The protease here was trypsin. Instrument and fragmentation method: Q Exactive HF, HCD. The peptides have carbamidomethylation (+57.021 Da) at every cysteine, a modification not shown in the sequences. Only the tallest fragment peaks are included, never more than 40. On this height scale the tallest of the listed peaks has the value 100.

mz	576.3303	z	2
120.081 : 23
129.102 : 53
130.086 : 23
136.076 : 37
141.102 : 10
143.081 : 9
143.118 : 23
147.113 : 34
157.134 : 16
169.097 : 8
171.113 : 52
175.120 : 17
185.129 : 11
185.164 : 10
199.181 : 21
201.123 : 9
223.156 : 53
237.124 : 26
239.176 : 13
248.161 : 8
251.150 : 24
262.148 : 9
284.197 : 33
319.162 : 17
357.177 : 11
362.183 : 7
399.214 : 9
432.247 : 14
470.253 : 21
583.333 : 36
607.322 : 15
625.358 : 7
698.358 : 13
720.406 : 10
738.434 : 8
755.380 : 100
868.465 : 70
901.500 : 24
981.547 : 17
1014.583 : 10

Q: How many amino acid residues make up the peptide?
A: Residue count: 11.

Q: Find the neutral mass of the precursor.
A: 1150.646 Da, obtained as 2 × (m/z − 1.00728).

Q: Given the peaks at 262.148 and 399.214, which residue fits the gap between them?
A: A residue mass of 137.059, that of histidine (H), matches the observed gap of 137.066.

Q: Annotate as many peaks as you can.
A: a2 143.12 | internal AI-CO 157.13 | b2 171.11 | y1 175.12 | internal AI 185.13 | y2 262.15 | b3 284.20 | internal GDIA 357.18 | y3 399.21 | y4 470.25 | y5 583.33 | y6 698.36 | y7 755.38 | y8 868.47 | y9 981.55

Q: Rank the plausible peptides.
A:
1. VAIIGDIAHSR | 99%

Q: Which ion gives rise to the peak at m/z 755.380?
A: The annotation at m/z 755.380 is y7, which stands for the last 7 residues (GDIAHSR), charge 1+.

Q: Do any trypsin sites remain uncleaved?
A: Missed cleavages: none.